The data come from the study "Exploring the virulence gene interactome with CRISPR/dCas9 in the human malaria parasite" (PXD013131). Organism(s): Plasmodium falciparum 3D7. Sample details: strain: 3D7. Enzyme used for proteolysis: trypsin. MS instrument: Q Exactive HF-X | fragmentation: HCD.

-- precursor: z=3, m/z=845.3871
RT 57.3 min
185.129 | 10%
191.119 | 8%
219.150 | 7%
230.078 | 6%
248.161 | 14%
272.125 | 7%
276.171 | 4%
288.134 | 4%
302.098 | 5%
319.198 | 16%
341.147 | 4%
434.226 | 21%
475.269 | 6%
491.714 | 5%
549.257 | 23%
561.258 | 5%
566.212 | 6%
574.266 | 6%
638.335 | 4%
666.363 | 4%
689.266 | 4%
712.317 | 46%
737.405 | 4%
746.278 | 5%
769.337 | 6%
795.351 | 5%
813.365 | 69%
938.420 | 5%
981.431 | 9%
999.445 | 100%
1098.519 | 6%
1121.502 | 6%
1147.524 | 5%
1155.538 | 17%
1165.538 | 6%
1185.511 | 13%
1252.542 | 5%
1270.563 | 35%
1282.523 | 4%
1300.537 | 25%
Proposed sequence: no confident match
Precursor neutral mass: 2533.139 Da